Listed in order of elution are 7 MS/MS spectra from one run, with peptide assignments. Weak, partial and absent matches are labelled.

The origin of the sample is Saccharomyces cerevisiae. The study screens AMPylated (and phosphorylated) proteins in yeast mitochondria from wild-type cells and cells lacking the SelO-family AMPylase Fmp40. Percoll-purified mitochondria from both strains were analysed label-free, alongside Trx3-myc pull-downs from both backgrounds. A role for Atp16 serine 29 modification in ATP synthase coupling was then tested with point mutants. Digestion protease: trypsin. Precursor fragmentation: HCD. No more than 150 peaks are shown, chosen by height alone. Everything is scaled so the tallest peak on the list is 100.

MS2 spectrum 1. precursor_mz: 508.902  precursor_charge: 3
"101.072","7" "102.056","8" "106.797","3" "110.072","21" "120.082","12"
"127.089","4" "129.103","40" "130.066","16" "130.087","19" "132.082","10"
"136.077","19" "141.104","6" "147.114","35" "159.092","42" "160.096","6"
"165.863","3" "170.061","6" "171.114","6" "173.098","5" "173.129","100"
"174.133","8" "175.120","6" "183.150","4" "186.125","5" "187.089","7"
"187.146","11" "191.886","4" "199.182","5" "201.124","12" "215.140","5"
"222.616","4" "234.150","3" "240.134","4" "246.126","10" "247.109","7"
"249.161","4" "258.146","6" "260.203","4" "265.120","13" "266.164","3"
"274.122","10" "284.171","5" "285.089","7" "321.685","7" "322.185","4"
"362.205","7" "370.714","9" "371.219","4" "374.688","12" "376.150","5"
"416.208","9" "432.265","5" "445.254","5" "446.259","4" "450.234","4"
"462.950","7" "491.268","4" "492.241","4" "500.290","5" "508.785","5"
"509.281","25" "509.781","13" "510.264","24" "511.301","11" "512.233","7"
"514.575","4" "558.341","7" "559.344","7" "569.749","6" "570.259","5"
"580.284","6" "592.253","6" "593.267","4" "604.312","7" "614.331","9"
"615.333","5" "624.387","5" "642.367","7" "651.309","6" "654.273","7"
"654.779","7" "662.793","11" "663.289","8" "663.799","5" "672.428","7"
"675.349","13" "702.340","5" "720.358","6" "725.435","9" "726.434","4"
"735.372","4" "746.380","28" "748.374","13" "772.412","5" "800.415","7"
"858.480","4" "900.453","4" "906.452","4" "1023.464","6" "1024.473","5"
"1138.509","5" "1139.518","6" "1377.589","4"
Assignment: SLWDSSEKDN[+0.9840]SQK - fairly confident
Protein's organism: Saccharomyces cerevisiae
Peak identities: 101.072 is Q immonium, 102.056 is E immonium, 129.103 is y1-H2O, 130.087 is y1-NH3, 147.114 is y1, 159.092 is W immonium, 160.096 is W immonium isotope, 173.129 is a2, 174.133 is a2 isotope, 201.124 is b2, 258.146 is y2-NH3, 362.205 is y3, 512.233 is y9++, 569.749 is y10++, 654.273 is y11-NH3++, 654.779 is y11-NH3++ isotope, 662.793 is y11++, 663.289 is y11++ isotope, 702.340 is y6-H2O, 720.358 is y6, 1023.464 is y9, 1024.473 is y9 isotope

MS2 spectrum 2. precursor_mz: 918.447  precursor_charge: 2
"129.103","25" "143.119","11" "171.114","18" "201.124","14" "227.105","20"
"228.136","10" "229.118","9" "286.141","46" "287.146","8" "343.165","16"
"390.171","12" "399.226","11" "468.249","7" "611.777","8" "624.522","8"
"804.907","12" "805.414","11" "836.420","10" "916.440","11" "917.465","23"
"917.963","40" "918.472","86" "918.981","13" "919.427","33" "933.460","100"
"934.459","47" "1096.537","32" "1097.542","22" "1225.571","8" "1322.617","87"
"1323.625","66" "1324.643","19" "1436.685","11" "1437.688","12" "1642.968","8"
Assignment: AVDLNPEYPPTYYHR as its M+1 isotope - confident
Protein's organism: Saccharomyces cerevisiae
Peak identities: 143.119 is a2, 171.114 is b2, 201.124 is int DL-CO, 227.105 is int PE, 228.136 is int LN, 229.118 is int DL, 286.141 is b3, 287.146 is b3 isotope, 343.165 is int DLN, 390.171 is int PEY, 399.226 is b4, 916.440 is y7-NH3, 933.460 is y7, 934.459 is y7 isotope, 1096.537 is b10, 1097.542 is b10 isotope, 1225.571 is y9, 1322.617 is y10, 1323.625 is y10 isotope

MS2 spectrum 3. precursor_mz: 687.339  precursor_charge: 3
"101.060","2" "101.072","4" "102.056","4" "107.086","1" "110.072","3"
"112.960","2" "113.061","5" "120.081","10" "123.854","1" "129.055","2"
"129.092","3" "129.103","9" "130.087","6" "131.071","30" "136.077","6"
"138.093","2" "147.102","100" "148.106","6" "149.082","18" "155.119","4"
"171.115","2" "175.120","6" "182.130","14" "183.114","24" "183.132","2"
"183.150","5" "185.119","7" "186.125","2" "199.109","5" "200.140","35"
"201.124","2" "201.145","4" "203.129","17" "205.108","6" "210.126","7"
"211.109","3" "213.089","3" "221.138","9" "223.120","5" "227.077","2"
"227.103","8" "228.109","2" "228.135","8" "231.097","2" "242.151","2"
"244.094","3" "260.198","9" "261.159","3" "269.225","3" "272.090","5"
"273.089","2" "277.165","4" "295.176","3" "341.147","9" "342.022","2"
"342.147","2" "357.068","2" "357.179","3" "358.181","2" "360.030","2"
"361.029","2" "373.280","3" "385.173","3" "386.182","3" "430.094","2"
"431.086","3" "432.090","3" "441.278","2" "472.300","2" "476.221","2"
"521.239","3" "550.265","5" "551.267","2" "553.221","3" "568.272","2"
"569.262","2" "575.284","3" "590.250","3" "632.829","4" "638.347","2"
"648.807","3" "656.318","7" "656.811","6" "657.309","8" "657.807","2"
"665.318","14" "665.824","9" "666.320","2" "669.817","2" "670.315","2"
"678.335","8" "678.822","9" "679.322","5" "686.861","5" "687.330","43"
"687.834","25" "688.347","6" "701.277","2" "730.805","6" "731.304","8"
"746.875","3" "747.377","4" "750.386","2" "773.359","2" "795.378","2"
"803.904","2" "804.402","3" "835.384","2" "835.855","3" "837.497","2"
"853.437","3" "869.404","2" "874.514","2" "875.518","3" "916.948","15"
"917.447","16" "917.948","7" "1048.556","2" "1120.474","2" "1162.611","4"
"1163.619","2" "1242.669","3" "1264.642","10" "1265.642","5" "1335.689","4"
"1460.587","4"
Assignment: QVPENPMPTEADIQDILK with a sodium ion in place of a proton (+21.982 Da); the site is not settled - tentative
Peak identities: 101.072 is a1, 102.056 is E immonium, 129.103 is y1-H2O, 130.087 is y1-NH3, 200.140 is a2, 201.145 is a2 isotope, 210.126 is b2-H2O, 211.109 is b2-NH3, 228.135 is b2, 260.198 is y2, 341.147 is int PEN, 342.147 is int PEN isotope, 357.179 is int DIQ, 358.181 is int DIQ isotope, 373.280 is y3, 550.265 is b5-H2O, 551.267 is b5-H2O isotope, 568.272 is b5, 575.284 is y10-H2O++, 632.829 is y11++, 638.347 is y5, 665.318 is b6, 666.320 is b6 isotope, 746.875 is y13++, 747.377 is y13++ isotope, 795.378 is y14-NH3++, 803.904 is y14++, 804.402 is y14++ isotope, 916.948 is y16++, 917.447 is y16++ isotope, 917.948 is y16++ 2nd isotope, 1264.642 is y11, 1265.642 is y11 isotope

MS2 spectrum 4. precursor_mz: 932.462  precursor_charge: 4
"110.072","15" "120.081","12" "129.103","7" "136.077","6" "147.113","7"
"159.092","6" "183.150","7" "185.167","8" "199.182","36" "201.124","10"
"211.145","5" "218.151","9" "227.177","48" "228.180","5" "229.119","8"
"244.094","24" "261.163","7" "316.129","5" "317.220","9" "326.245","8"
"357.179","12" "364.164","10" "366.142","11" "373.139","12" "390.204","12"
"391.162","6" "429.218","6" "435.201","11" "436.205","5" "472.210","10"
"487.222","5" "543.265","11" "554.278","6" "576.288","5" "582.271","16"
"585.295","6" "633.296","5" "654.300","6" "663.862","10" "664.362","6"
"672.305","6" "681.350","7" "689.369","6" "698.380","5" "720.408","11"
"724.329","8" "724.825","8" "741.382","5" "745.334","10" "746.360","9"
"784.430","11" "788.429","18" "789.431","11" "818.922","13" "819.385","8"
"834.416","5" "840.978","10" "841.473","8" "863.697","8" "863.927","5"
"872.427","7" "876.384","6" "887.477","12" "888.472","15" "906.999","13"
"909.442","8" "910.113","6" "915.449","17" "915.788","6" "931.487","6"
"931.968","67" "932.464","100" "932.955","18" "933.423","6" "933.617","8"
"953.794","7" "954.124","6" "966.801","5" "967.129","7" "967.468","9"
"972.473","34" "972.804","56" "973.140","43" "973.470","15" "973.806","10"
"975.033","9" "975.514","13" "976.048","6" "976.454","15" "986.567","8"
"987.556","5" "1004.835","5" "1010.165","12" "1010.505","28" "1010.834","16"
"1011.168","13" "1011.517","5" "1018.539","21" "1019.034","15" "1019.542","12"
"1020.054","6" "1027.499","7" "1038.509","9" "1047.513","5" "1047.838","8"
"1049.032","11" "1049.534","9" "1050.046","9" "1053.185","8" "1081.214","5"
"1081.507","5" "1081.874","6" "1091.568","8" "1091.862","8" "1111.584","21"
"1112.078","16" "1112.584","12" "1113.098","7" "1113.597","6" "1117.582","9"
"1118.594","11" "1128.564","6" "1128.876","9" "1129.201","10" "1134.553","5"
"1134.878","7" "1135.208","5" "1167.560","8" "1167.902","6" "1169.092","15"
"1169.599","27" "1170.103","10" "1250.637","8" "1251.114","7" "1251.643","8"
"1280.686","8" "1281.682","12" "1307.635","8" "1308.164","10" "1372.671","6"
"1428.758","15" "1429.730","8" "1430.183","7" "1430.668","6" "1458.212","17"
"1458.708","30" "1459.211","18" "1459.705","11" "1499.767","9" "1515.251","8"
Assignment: ILVENEIGDEN[+0.9840]YDWSHMLQIGRPLDGESVIQR - fairly confident; or ILVEN[+0.9840]EIGDENYDWSHMLQIGRPLDGESVIQR - doubtful
Same sequence; the site is what is uncertain.
Protein's organism: Saccharomyces cerevisiae
Peak identities, taking the likeliest candidate: 110.072 is H immonium, 136.077 is Y immonium, 159.092 is W immonium, 199.182 is a2, 227.177 is b2, 228.180 is b2 isotope, 326.245 is b3, 357.179 is int NEI, 373.139 is int ENE, 472.210 is int VENE, 663.862 is y12++, 664.362 is y12++ isotope, 681.350 is b6-NH3, 698.380 is b6, 720.408 is y13++, 741.382 is y19+++, 784.430 is y14++, 788.429 is y7, 789.431 is y7 isotope, 840.978 is y15++, 841.473 is y15++ isotope, 872.427 is y22+++, 915.449 is y23+++, 915.788 is y23+++ isotope, 932.464 is prec++++, 953.794 is y24+++, 954.124 is y24+++ isotope, 975.033 is y17++, 1010.505 is y26+++, 1010.834 is y26+++ isotope, 1011.168 is y26+++ 2nd isotope, 1018.539 is y18++, 1019.034 is y18++ isotope, 1019.542 is y18++ 2nd isotope, 1111.584 is y19++, 1112.078 is y19++ isotope, 1112.584 is y19++ 2nd isotope, 1134.553 is y29+++, 1134.878 is y29+++ isotope, 1135.208 is y29+++ 2nd isotope, 1167.560 is y30+++, 1167.902 is y30+++ isotope, 1169.092 is y20++, 1169.599 is y20++ isotope, 1170.103 is y20++ 2nd isotope, 1250.637 is y21++, 1307.635 is b22++, 1308.164 is y22++, 1372.671 is y23++, 1430.183 is y24++, 1515.251 is y26++

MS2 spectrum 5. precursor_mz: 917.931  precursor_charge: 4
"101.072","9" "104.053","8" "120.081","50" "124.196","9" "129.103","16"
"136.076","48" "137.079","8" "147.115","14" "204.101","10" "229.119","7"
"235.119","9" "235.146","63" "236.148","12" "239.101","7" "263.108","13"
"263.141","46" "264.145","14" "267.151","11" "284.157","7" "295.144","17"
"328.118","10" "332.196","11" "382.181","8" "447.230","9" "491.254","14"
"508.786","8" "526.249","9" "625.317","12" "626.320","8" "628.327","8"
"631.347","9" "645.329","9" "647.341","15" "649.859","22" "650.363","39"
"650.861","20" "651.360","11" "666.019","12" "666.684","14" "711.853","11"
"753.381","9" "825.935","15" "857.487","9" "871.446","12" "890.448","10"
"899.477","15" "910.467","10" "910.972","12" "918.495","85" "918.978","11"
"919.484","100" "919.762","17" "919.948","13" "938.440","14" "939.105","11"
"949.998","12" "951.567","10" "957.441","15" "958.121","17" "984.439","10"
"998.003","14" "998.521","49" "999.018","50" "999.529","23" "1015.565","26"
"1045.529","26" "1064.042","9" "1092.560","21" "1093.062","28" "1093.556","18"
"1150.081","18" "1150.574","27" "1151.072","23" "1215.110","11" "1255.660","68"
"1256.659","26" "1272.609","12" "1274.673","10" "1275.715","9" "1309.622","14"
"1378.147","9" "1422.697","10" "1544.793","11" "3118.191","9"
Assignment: no peptide assigned

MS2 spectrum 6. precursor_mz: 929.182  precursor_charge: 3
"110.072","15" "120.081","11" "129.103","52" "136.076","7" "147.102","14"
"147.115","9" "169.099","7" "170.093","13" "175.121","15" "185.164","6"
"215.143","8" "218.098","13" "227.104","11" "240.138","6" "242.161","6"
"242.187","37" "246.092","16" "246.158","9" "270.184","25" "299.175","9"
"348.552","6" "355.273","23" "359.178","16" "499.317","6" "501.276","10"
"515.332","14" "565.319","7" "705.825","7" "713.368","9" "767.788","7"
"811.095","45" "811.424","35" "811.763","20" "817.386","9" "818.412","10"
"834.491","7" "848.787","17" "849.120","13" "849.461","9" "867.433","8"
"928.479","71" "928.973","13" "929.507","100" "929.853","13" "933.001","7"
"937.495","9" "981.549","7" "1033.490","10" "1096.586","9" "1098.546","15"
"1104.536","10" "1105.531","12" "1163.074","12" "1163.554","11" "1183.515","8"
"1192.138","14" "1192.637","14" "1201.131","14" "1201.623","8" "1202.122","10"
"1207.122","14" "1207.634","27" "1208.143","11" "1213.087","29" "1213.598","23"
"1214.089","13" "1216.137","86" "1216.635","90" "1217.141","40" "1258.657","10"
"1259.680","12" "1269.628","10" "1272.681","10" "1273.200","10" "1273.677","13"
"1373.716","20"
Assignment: unidentified

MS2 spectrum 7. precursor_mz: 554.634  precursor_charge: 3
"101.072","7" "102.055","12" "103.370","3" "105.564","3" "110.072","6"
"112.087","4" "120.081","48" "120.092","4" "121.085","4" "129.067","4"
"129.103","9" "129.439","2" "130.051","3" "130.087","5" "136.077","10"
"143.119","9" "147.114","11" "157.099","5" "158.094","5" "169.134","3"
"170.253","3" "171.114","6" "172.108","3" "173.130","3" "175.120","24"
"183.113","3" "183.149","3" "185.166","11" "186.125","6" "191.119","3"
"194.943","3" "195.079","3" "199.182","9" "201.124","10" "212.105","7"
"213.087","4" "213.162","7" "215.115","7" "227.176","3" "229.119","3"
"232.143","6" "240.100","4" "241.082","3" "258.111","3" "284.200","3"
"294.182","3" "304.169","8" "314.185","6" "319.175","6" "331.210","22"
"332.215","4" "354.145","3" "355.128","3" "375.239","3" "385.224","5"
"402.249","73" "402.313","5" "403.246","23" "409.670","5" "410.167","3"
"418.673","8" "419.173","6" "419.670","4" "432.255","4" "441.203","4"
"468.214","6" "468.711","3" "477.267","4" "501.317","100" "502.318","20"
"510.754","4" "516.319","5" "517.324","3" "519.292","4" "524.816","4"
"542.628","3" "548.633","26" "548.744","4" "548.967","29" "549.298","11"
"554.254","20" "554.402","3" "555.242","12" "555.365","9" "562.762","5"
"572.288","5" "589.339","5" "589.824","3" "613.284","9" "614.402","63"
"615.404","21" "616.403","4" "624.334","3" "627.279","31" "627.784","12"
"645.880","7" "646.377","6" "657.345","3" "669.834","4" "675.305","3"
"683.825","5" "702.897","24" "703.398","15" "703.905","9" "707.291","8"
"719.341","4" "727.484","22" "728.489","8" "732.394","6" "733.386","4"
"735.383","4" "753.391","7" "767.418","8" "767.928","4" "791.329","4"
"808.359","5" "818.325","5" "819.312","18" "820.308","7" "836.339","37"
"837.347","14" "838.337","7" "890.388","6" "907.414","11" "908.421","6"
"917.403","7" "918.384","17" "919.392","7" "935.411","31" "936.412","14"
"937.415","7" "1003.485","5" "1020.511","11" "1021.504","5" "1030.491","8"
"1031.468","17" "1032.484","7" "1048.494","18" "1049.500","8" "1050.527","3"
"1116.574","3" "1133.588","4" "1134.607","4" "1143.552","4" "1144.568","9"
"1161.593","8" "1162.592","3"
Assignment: QENLEAEVLLVAVGR + a sodium ion in place of a proton (+21.982 Da) (site open) - fairly confident
Protein's organism: Saccharomyces cerevisiae
Peak identities: 101.072 is a1, 102.055 is E immonium, 112.087 is R-NH3 immonium, 129.103 is int VG-CO, 143.119 is int VA-CO, 157.099 is int VG, 158.094 is y1-NH3, 171.114 is int VA, 175.120 is y1, 185.166 is int VL-CO, 199.182 is int LL-CO, 201.124 is int EV-CO, 213.162 is int VL, 215.115 is y2-NH3, 227.176 is int LL, 229.119 is int EV, 232.143 is y2, 240.100 is b2-H2O, 241.082 is b2-NH3, 258.111 is b2, 284.200 is int LVA, 314.185 is y3-NH3, 331.210 is y3, 332.215 is y3 isotope, 354.145 is b3-H2O, 355.128 is b3-NH3, 385.224 is y4-NH3, 402.249 is y4, 468.214 is b4-NH3, 501.317 is y5, 502.318 is y5 isotope, 548.633 is prec-H2O+++, 548.967 is prec-NH3+++, 549.298 is prec-NH3+++ isotope, 589.339 is y11++, 614.402 is y6, 615.404 is y6 isotope, 616.403 is y6 2nd isotope, 645.880 is y12++, 646.377 is y12++ isotope, 702.897 is y13++, 703.398 is y13++ isotope, 703.905 is y13++ 2nd isotope, 707.291 is b6, 727.484 is y7, 728.489 is y7 isotope, 767.418 is y14++, 818.325 is b7-H2O, 819.312 is b7-NH3, 820.308 is b7-NH3 isotope, 836.339 is b7, 837.347 is b7 isotope, 907.414 is a8, 908.421 is a8 isotope, 917.403 is b8-H2O, 918.384 is b8-NH3, 919.392 is b8-NH3 isotope, 935.411 is b8, 936.412 is b8 isotope, 937.415 is b8 2nd isotope, 1030.491 is b9-H2O, 1031.468 is b9-NH3, 1048.494 is b9, 1049.500 is b9 isotope, 1133.588 is a10, 1144.568 is b10-NH3, 1161.593 is b10, 1162.592 is b10 isotope